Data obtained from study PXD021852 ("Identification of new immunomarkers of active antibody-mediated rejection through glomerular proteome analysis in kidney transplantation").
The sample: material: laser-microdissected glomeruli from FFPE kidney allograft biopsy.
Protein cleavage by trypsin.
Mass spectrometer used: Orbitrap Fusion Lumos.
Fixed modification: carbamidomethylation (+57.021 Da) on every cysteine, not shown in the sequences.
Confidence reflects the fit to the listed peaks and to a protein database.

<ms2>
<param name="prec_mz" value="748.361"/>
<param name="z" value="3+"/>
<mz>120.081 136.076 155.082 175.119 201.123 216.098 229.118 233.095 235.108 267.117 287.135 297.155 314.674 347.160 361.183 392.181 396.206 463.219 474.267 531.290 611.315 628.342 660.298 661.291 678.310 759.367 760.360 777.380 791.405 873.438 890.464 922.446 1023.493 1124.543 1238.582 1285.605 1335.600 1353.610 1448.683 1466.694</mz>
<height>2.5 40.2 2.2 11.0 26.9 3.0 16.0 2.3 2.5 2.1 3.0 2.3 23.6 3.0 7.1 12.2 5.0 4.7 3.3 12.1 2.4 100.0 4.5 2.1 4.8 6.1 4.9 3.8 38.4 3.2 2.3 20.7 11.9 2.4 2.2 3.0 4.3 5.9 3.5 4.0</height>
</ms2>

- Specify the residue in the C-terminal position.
  Arginine, i.e. R.

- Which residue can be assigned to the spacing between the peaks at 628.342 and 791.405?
  Observed 163.063, residue mass 163.063, matched to tyrosine (Y).

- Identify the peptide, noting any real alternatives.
  DLYANTVLS[+27.9949]GGTTMYPGIADR - fairly confident

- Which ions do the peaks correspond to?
  136.076 imm(Y), 155.082 internal PG, 175.119 y1, 201.123 a2, 216.098 internal NT, 229.118 b2, 233.095 internal TM, 235.108 internal YA, 287.135 internal ANT, 314.674 y6++, 361.183 y3, 392.181 b3, 396.206 y7++, 463.219 b4, 474.267 y4, 531.290 y5, 611.315 y6-NH3, 628.342 y6, 660.298 b6-H2O, 678.310 b6, 759.367 b7-H2O, 777.380 b7, 791.405 y7, 873.438 b8-NH3, 890.464 b8, 922.446 y8, 1023.493 y9, 1124.543 y10, 1238.582 y12, 1335.600 y13-H2O, 1353.610 y13, 1448.683 y14-H2O, 1466.694 y14

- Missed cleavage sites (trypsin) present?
  Count: 0.

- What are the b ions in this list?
  b2, b3, b4, b6, b7 and b8.